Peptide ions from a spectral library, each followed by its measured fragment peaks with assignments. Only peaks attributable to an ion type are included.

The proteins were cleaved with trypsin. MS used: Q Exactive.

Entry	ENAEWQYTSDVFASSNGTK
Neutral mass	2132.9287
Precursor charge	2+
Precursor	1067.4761
m/z (Th)	Abund	annotation
159.092	27	W immonium
186.088	4	int. NA
201.087	8	int. AE
226.083	13	b2-H2O
244.093	11	b2
288.153	3	y3-NH3
292.128	3	int. QY
297.119	35	b3-H2O
305.183	3	y3
315.130	13	b3
315.148	5	int. WQ
419.226	8	y4
426.164	17	b4-H2O
444.175	19	b4
449.205	4	int. SDVF
488.249	4	y5-H2O
506.260	18	y5
593.288	34	y6
612.242	14	b5-H2O
630.254	6	b5
664.327	31	y7
811.397	60	y8
910.463	22	y9
1025.488	27	y10
1112.526	57	y11
1213.573	94	y12
1358.626	15	y13-H2O
1376.633	100	y13
1486.678	7	y14-H2O
1487.658	35	y14-NH3
1504.697	20	y14
1690.777	9	y15
Estimated probability: 99%